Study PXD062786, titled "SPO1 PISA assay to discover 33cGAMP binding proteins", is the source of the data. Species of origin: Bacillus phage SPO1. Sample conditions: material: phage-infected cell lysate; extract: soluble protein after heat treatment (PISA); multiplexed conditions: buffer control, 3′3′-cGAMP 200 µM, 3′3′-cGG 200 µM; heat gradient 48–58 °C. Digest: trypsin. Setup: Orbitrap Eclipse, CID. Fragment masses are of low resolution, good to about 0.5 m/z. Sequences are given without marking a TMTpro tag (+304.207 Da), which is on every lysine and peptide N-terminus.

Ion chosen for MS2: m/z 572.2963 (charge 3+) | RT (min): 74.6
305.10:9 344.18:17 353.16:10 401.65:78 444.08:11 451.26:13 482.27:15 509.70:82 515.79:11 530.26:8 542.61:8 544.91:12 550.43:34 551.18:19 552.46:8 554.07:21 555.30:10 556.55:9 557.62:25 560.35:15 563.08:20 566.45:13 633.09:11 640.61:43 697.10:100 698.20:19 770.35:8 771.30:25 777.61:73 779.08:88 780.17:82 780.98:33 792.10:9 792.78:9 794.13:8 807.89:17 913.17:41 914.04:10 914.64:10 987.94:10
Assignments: b3^2 = 344.18, b4^2 = 401.65, b6^2 = 509.70, b8^2 = 640.61, b10^2 = 771.30, y2-NH3 = 305.10, a2 = 530.26, b9^2 or y5 = 697.10, parent-H2O^3 = 566.45
Candidate: RPEDTDM(+31.99)VIFR
Confidence: 85%
Close rivals: something else (15%)
Elemental formula: C67[13C]7H120N18[15N]2O24S; Bond coverage: 5 of 10; Stretches of unproven order: R1-E3, T5-D6, M7-V8, I9-F10